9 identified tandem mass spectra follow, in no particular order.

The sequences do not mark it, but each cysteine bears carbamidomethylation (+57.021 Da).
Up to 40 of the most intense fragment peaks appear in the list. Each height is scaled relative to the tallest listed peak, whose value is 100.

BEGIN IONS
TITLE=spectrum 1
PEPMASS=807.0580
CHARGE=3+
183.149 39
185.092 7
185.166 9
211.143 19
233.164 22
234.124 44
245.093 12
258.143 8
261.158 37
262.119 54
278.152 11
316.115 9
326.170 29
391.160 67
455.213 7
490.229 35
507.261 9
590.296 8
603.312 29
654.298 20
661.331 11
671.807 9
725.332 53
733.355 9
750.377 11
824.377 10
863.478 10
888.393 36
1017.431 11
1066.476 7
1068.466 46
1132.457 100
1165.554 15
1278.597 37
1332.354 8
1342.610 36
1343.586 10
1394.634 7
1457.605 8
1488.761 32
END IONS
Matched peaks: [(183.15, "internal PI-CO"), (211.14, "internal PI"), (233.16, "internal LF-CO"), (234.12, "a(2)"), (245.09, "b(2)-NH3"), (261.16, "internal LF"), (262.12, "b(2)"), (278.15, "y(2)"), (326.17, "internal DPI"), (391.16, "b(3)"), (455.21, "internal PIDE"), (490.23, "b(4)"), (507.26, "y(4)"), (590.30, "y(5)-CH4SO"), (603.31, "b(5)"), (654.30, "y(5)"), (661.33, "y(6)-CH4SO"), (671.81, "y(11) 2+"), (725.33, "y(6)"), (733.36, "b(6)-NH3"), (750.38, "b(6)"), (863.48, "b(7)"), (888.39, "y(7)"), (1017.43, "y(8)"), (1068.47, "y(9)-CH4SO"), (1132.46, "y(9)"), (1278.60, "y(11)-CH4SO"), (1342.61, "y(11)"), (1457.61, "y(12)")]
Interpretation: NFEVLFLVDPIDEYAM[+15.9949]TQMK
Probability correct: 95%
Other possibilities: -
Mass error: +1.4 ppm; Explained intensity: 87%

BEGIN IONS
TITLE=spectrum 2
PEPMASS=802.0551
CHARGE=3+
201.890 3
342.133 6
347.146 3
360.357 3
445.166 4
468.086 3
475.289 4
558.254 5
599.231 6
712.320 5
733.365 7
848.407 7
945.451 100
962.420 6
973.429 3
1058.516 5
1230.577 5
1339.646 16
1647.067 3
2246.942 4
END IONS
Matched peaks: [(445.17, "b(4)"), (475.29, "y(4)"), (558.25, "b(5)"), (599.23, "internal PDEEQ"), (733.37, "y(6)"), (848.41, "y(7)"), (945.45, "y(8)"), (962.42, "b(8)"), (1058.52, "y(9)"), (1230.58, "y(11)")]
Interpretation: NNTDLFQEIVDGIPDEEQLSK
Probability correct: 90%
Other possibilities: -
Mass error: -0.3 ppm; Explained intensity: 75%; Organism: Verticillium dahliae

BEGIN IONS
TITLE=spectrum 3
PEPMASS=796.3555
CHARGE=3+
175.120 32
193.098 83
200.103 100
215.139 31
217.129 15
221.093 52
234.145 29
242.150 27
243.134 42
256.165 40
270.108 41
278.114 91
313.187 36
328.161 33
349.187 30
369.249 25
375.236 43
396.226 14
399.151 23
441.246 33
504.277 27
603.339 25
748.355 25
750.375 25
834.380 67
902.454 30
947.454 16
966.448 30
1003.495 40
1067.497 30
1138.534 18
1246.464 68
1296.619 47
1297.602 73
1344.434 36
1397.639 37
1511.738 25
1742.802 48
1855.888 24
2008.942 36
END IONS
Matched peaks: [(175.12, "y(1)"), (215.14, "a(2)"), (243.13, "b(2)"), (375.24, "y(3)"), (504.28, "y(4)"), (603.34, "y(5)"), (750.38, "y(6)"), (902.45, "y(8)-CH4SO"), (966.45, "y(8)"), (1003.50, "y(9)-CH4SO"), (1067.50, "y(9)"), (1138.53, "y(10)")]
Interpretation: LEATDYPDGSEAATSEM[+15.9949]VESLR
Probability correct: 90%
Other possibilities: -
Mass error: -1.5 ppm; Explained intensity: 24%; Organism: Verticillium dahliae

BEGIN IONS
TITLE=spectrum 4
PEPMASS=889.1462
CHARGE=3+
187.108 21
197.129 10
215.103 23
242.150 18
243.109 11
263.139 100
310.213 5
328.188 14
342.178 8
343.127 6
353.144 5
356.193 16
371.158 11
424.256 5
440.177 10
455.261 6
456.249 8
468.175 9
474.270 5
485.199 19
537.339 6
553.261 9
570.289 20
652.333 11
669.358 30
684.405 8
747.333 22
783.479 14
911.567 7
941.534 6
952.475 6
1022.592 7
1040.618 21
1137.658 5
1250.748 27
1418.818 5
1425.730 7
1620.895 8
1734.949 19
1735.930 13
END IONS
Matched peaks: [(187.11, "a(2)"), (197.13, "internal VP"), (215.10, "b(2)"), (242.15, "internal LQ"), (243.11, "internal QN"), (263.14, "y(2)"), (310.21, "internal PVI"), (328.19, "b(3)"), (342.18, "internal QNV"), (356.19, "internal LQN"), (371.16, "internal PASD"), (424.26, "internal PVIGG"), (455.26, "internal VLQN"), (456.25, "b(4)"), (485.20, "internal PASDN"), (537.34, "internal PVIGGL"), (553.26, "b(5)-NH3"), (570.29, "b(5)"), (652.33, "b(6)-NH3"), (669.36, "b(6)"), (747.33, "y(7)")]
Interpretation: DVLQNVPVIGGLFVKEPLPASDNPF
Probability correct: 90%
Other possibilities: -
Mass error: +0.2 ppm; Explained intensity: 66%; Organism: Verticillium dahliae

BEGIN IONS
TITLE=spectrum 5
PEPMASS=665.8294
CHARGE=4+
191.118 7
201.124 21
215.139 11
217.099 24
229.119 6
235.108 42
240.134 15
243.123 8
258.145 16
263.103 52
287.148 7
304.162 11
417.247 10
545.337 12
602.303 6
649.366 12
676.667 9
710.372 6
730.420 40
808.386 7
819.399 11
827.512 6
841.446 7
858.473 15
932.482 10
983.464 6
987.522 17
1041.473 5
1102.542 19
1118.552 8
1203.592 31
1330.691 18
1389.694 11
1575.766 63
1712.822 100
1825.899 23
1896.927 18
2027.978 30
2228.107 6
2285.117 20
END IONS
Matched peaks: [(201.12, "internal SL"), (229.12, "internal DL"), (235.11, "a(2)"), (240.13, "internal LGS-H2O"), (258.15, "internal LGS"), (263.10, "b(2)"), (304.16, "y(2)"), (417.25, "y(3)"), (545.34, "y(4)"), (602.30, "y(10) 2+"), (676.67, "y(18) 3+"), (730.42, "y(6)"), (841.45, "y(7)-NH3"), (858.47, "y(7)"), (987.52, "y(8)"), (1102.54, "y(9)"), (1203.59, "y(10)"), (1389.69, "y(12)"), (1575.77, "y(14)"), (1712.82, "y(15)"), (1825.90, "y(16)"), (1896.93, "y(17)"), (2027.98, "y(18)"), (2228.11, "y(20)"), (2285.12, "y(21)")]
Interpretation: FDLGSLMALHGESVTDEQGQKIER
Probability correct: 99%
Other possibilities: -
Mass error: -1.0 ppm; Explained intensity: 80%; Organism: Verticillium dahliae

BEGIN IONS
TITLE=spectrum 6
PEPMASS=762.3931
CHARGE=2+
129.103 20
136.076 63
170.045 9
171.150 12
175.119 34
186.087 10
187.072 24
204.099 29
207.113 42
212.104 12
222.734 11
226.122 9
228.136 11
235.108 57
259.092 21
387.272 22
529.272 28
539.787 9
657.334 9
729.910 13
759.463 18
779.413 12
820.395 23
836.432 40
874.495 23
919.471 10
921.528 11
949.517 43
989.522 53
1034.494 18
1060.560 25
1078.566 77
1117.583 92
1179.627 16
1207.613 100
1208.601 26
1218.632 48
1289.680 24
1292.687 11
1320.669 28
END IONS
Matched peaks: [(136.08, "Y immonium"), (175.12, "y(1)"), (187.07, "internal AD"), (207.11, "a(2)"), (235.11, "b(2)"), (387.27, "y(3)"), (759.46, "y(7)"), (874.50, "y(8)"), (989.52, "y(9)"), (1060.56, "y(10)"), (1117.58, "y(11)"), (1218.63, "y(12)"), (1289.68, "y(13)")]
Interpretation: YAATGADDSTAIIVR
Probability correct: 90%
Other possibilities: -
Mass error: +5.8 ppm; Explained intensity: 46%

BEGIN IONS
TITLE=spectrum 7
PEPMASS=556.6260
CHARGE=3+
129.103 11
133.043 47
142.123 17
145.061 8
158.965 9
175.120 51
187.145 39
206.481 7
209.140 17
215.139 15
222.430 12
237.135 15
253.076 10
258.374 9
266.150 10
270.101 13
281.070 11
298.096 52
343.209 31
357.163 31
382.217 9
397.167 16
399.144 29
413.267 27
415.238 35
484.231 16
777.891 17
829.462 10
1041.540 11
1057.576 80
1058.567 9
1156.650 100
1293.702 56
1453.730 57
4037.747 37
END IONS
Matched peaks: [(133.04, "C(cam) immonium"), (175.12, "y(1)"), (187.15, "a(2)"), (209.14, "internal HV-CO"), (215.14, "b(2)"), (237.14, "internal HV"), (270.10, "internal CH-CO"), (298.10, "internal CH"), (343.21, "y(3)"), (357.16, "b(3)-H2O"), (382.22, "internal AGRP"), (397.17, "internal CHV"), (399.14, "internal TCH"), (415.24, "y(8) 2+"), (777.89, "y(14) 2+"), (829.46, "y(8)"), (1057.58, "y(10)"), (1156.65, "y(11)"), (1293.70, "y(12)"), (1453.73, "y(13)")]
Interpretation: ITCHVLDTTAGRPAR
Probability correct: 99%
Other possibilities: -
Mass error: -0.7 ppm; Explained intensity: 78%; Organism: Verticillium dahliae

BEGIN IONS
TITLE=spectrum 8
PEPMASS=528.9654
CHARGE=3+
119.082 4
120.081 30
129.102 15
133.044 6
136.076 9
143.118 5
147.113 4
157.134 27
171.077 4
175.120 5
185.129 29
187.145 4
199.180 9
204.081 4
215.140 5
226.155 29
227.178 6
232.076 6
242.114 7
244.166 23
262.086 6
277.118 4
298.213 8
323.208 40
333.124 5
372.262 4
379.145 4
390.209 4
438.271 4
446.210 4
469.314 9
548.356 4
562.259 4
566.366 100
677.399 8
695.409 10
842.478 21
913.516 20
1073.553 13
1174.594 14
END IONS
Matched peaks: [(120.08, "F immonium"), (129.10, "y(1)-H2O"), (133.04, "C(cam) immonium"), (147.11, "y(1)"), (157.13, "a(2)"), (185.13, "b(2)"), (187.15, "internal LT-CO"), (199.18, "internal IL-CO"), (204.08, "internal CA-CO"), (215.14, "internal LT"), (226.16, "y(2)-H2O"), (227.18, "internal IL"), (232.08, "internal CA"), (244.17, "y(2)"), (262.09, "internal TC"), (277.12, "internal FE"), (298.21, "b(3)"), (323.21, "internal PPK"), (333.12, "internal TCA"), (372.26, "y(3)"), (379.15, "internal CAF"), (446.21, "internal LTCA"), (469.31, "y(4)"), (566.37, "y(5)"), (677.40, "y(6)-H2O"), (695.41, "y(6)"), (842.48, "y(7)"), (913.52, "y(8)"), (1073.55, "y(9)"), (1174.59, "y(10)")]
Interpretation: IAILTCAFEPPKPK
Probability correct: 99%
Other possibilities: -
Mass error: -0.1 ppm; Explained intensity: 90%

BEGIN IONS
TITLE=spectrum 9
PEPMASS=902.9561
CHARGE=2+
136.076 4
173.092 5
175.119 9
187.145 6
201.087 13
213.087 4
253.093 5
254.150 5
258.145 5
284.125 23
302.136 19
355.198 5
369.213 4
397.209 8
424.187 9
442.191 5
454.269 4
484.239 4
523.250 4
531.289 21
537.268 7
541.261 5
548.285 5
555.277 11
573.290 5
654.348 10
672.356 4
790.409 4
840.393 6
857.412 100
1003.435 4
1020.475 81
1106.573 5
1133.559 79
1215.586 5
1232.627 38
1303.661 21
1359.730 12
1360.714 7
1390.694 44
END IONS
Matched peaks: [(136.08, "Y immonium"), (173.09, "a(2)"), (175.12, "y(1)"), (201.09, "b(2)"), (258.15, "internal SAV"), (284.13, "b(3)-H2O"), (302.14, "b(3)"), (397.21, "b(4)-H2O"), (484.24, "b(5)-H2O"), (531.29, "y(4)"), (555.28, "b(6)-H2O"), (573.29, "b(6)"), (654.35, "b(7)-H2O"), (672.36, "b(7)"), (840.39, "y(7)-NH3"), (857.41, "y(7)"), (1020.48, "y(8)"), (1133.56, "y(9)"), (1232.63, "y(10)"), (1303.66, "y(11)"), (1390.69, "y(12)")]
Interpretation: AETISAVLYPNDNLER
Probability correct: 99%
Other possibilities: -
Mass error: -1.5 ppm; Explained intensity: 83%

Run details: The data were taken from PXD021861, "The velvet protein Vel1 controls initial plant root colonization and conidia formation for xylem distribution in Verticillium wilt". The sample originates from Verticillium dahliae JR2. The enzyme used for digestion was trypsin. The data come from Q Exactive HF. Multiply charged fragments may be listed at their singly charged m/z, since the data were charge-deconvoluted.